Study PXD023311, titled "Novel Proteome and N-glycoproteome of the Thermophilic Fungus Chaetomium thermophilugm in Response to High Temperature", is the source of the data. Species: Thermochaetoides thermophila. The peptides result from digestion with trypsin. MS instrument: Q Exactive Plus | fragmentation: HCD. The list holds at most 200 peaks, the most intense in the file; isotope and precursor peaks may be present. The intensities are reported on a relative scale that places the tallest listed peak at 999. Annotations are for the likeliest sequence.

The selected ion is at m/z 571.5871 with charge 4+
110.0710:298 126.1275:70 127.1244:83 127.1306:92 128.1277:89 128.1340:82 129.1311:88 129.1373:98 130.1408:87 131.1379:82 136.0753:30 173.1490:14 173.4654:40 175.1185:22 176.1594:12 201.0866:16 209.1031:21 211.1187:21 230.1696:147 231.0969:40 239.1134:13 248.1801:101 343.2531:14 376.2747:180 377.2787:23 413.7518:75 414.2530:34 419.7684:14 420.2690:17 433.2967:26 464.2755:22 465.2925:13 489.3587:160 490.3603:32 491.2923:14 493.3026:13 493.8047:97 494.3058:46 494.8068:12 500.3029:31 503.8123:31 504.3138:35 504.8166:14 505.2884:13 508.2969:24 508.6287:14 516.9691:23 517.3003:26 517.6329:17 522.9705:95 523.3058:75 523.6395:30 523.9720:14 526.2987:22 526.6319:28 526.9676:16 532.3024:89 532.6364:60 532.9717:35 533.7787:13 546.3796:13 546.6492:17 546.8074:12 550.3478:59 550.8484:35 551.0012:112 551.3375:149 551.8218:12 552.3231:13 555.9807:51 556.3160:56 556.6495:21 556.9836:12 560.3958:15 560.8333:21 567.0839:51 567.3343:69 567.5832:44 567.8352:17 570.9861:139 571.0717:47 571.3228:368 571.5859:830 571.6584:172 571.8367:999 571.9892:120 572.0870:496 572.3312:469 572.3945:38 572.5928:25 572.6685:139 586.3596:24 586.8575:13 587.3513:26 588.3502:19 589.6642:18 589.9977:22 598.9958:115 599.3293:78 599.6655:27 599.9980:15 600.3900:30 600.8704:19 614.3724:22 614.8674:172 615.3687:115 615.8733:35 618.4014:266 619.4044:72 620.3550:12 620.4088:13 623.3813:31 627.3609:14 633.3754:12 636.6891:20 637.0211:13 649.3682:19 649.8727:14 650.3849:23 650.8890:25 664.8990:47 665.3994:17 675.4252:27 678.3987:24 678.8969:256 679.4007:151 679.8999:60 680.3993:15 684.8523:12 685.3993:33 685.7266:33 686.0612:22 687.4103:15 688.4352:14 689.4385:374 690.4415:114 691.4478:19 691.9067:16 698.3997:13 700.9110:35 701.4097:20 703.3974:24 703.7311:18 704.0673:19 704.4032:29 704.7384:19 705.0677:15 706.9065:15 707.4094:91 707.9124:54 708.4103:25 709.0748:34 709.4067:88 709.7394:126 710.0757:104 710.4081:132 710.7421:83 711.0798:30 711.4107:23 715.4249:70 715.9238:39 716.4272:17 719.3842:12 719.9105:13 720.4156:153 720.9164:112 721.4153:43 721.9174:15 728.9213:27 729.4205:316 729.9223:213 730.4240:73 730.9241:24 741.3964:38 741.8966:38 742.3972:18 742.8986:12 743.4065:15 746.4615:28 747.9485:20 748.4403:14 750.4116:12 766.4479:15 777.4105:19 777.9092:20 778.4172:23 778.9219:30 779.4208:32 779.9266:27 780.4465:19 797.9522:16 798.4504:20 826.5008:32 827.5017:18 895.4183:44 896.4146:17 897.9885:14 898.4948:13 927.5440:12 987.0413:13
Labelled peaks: 376.2747 y(1) +K(tmt) | 489.3587 y(2) +I | 618.4014 y(3) +E | 689.4385 y(4) +A | 826.5008 y(5) +H | 413.7518 y(5)++ | 927.5440 y(6) +T | 464.2755 y(6)++ | 649.3682 y(9)++ +LEQ | 343.2531 b(1) +(tmt)-L | 493.8047 b(4)++ +NK(tmt)D(cam) | 550.3478 b(5)++ +L | 614.8674 b(6)++ +E | 678.8969 b(7)++ +Q | 729.4205 b(8)++ +T | 797.9522 b(9)++ +H | 532.3024 b(9)+++ | 555.9807 b(10)+++ +A | 897.9885 b(11)++ +E | 598.9958 b(11)+++ | 636.6891 b(12)+++ +I | 600.3900 y(3)-H2O | 720.4156 b(8)-H2O++ | 567.0839 precursor-H2O++++ | 567.3343 precursor-NH3++++ | 571.5859 precursor++++ | 201.0866 internal AE | 209.1031 internal HA | 211.1187 internal TH-CO | 239.1134 internal TH | 110.0710 imm H | 230.1696 tag ion | 126.1275 reporter ion | 127.1244 reporter ion | 127.1306 reporter ion | 128.1277 reporter ion | 128.1340 reporter ion | 129.1311 reporter ion | 129.1373 reporter ion | 130.1408 reporter ion | 131.1379 reporter ion | 377.2787 y(1) 13C | 414.2530 y(5)++ 13C | 490.3603 y(2) 13C | 494.3058 b(4)++ 13C | 494.8068 b(4)++ 13C2 | 532.6364 b(9)+++ 13C | 532.9717 b(9)+++ 13C2 | 550.8484 b(5)++ 13C | 556.3160 b(10)+++ 13C | 556.6495 b(10)+++ 13C2 | 556.9836 b(10)+++ 13C3 | 567.5832 precursor-NH3++++ 13C | 567.8352 precursor-NH3++++ 13C2 | 571.8367 precursor++++ 13C | 572.0870 precursor++++ 13C2 | 599.3293 b(11)+++ 13C | 599.6655 b(11)+++ 13C2 | 599.9980 b(11)+++ 13C3 | 615.3687 b(6)++ 13C | 615.8733 b(6)++ 13C2 | 619.4044 y(3) 13C | 620.4088 y(3) 13C2 | 637.0211 b(12)+++ 13C | 649.8727 y(9)++ 13C | 679.4007 b(7)++ 13C | 679.8999 b(7)++ 13C2 | 680.3993 b(7)++ 13C3 | 690.4415 y(4) 13C | 691.4478 y(4) 13C2 | 720.9164 b(8)-H2O++ 13C | 721.4153 b(8)-H2O++ 13C2 | 721.9174 b(8)-H2O++ 13C3 | 729.9223 b(8)++ 13C | 730.4240 b(8)++ 13C2 | 730.9241 b(8)++ 13C3 | 798.4504 b(9)++ 13C | 827.5017 y(5) 13C | 898.4948 b(11)++ 13C
Proposed sequence: (tmt)-LNK(tmt)D(cam)LEQTHAEIK(tmt)
How sure: 0.75
Other contenders: none
Observed mass: 2282.319 Da